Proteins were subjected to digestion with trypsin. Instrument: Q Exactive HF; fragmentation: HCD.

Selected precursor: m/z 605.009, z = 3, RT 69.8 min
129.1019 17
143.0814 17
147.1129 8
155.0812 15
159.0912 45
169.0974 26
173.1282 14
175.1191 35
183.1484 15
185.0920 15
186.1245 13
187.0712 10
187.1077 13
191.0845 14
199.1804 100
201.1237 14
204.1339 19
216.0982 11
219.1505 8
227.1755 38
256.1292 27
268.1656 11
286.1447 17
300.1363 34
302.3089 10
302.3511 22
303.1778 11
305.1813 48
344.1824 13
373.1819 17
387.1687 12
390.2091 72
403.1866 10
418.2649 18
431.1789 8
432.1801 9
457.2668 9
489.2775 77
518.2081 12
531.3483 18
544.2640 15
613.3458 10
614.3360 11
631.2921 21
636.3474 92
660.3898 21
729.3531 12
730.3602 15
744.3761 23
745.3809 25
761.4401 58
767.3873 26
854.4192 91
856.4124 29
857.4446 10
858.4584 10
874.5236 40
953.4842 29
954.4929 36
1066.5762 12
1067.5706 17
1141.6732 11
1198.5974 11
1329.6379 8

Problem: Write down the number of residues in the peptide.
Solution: Its length is 17 residues.

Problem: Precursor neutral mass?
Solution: It comes to 1812.005 Da, via (m/z − 1.00728) × 3.

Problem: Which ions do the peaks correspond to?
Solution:
  129.1019 y1-H2O+
  147.1129 y1+
  159.0912 immonium W
  186.1245 y2-H2O+
  187.0712 b2+
  187.1077 y2-NH3+
  201.1237 y4-NH3++
  204.1339 y2+
  268.1656 internal LGP
  305.1813 y3+
  344.1824 internal LTE
  418.2649 y4+
  457.2668 internal ILTE
  531.3483 y5+
  660.3898 y6+
  729.3531 b7+
  761.4401 y7+
  874.5236 y8+
  1141.6732 y11+

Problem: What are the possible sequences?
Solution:
1. ADVWSLGPILTELITGK (secure, 99%)
Likely interfering peptide: LISPAMMLVSMFVSQR, charge 3, m/z 603.99; its peaks: y1+ 175.1191, b2+ 227.1755, y2+ 303.1778, y3+ 390.2091, y4+ 489.2775, y5+ 636.3474, b7+ 744.3761, y6+ 767.3873, y7+ 854.4192, y8+ 953.4842, y9+ 1066.5762